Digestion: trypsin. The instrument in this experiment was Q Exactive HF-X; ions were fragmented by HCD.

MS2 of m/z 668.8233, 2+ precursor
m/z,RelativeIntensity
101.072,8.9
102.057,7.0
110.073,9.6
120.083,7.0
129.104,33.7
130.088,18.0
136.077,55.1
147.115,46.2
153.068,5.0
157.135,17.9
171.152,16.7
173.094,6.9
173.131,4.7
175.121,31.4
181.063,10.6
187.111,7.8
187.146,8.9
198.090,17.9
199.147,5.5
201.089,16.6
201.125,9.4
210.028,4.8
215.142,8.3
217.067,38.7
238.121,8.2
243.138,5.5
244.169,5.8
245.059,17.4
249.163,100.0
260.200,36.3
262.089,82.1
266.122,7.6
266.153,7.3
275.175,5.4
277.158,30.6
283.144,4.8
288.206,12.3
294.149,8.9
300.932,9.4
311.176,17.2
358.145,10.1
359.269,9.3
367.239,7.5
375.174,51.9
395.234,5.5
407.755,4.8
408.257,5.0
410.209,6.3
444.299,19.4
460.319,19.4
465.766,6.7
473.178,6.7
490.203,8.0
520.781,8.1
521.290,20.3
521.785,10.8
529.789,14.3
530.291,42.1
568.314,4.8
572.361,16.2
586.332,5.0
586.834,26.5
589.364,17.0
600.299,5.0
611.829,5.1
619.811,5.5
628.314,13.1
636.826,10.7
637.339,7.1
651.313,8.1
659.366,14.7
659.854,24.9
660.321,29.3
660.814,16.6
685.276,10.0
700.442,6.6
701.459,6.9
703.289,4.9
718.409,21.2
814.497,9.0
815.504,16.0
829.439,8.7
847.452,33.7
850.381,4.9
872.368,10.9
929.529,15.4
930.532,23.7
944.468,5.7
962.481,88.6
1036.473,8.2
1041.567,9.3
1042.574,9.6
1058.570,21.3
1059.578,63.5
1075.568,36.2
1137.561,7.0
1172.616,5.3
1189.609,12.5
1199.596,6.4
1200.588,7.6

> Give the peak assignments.
147.115 is y(1) +K, 260.200 is y(2) +I, 359.269 is y(3) +V, 460.319 is y(4) +T, 589.364 is y(5) +E, 718.409 is y(6) +E, 847.452 is y(7) +E, 962.481 is y(8) +D, 1075.568 is y(9) +L, 1189.609 is y(10) +N, 262.089 is b(2) +M[+15.9949]N, 375.174 is b(3) +L, 490.203 is b(4) +D, 129.104 is y(1)-18, 130.088 is y(1)-17, 829.439 is y(7)-18, 944.468 is y(8)-18, 198.090 is b(2)-64, 245.059 is b(2)-17, 311.176 is b(3)-64, 358.145 is b(3)-17, 473.178 is b(4)-17, 636.826 is p-64(2+), 102.057 is imm. E

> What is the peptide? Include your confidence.
M[+15.9949]NLDEEETVIK [90%]

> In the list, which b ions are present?
b2, b3 and b4.

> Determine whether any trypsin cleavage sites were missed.
Missed sites: 0.

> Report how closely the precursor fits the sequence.
The theoretical value, m/z 668.8187, yields a relative error of +6.9 ppm.